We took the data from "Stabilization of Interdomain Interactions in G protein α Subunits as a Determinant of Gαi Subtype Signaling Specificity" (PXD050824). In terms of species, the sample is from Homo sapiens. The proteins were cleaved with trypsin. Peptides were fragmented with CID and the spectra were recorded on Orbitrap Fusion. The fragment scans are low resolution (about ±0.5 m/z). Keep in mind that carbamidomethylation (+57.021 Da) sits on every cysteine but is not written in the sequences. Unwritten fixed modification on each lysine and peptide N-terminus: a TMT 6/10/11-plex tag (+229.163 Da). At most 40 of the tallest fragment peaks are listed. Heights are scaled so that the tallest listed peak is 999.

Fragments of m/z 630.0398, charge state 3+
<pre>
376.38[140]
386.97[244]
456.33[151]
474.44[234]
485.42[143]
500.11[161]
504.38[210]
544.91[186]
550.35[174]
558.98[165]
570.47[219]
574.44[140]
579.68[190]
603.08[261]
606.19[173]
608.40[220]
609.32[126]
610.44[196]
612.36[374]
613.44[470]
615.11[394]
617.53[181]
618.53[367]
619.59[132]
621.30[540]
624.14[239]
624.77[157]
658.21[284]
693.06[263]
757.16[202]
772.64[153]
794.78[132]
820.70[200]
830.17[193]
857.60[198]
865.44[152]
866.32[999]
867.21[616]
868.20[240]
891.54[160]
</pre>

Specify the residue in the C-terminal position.
Lysine, i.e. K.

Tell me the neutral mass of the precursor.
With 1.00728 as the proton mass, (m/z − 1.00728) × 3 = 1887.098 Da.

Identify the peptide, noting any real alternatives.
AKNPQCNLQK
Estimated probability: 99%

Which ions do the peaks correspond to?
* 376.38 = y1
* 504.38 = y2
* 617.53 = y3
* 891.54 = y5
* 558.98 = y7^2+
* 794.78 = y9^2+
* 772.64 = b3
* 386.97 = b3^2+
* 579.68 = b6^2+
* 693.06 = b8^2+
* 757.16 = b9^2+
* 624.14 = parent-H2O^3+